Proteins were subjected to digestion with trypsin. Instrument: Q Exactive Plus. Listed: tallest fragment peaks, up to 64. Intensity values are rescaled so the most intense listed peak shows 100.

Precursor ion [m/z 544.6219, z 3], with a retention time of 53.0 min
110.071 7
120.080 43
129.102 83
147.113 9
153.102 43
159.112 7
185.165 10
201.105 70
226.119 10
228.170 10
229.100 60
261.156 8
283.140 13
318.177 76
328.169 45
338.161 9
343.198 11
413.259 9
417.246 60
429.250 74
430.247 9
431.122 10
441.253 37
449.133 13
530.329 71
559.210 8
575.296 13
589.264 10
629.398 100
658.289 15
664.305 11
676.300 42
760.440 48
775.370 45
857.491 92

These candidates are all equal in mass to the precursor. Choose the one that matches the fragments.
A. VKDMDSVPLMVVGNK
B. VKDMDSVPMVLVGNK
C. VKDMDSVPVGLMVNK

It's B: VKDMDSVPMVLVGNK. A count of matched b and y ions gives 12 for A, 14 for B and 10 for C.

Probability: 0.99
Annotation: 147.113 is y1 | 261.156 is y2 | 318.177 is y3 | 417.246 is y4 | 530.329 is y5 | 629.398 is y6 | 760.440 is y7 | 857.491 is y8 | 429.250 is y8++ | 228.170 is b2 | 343.198 is b3 | 589.264 is b5 | 676.300 is b6 | 775.370 is b7 | 129.102 is y1-H2O | 658.289 is b6-H2O | 201.105 is internal-PM-CO | 229.100 is internal-PM | 328.169 is internal-VPM | 441.253 is internal-PMVL | 449.133 is internal-DMDS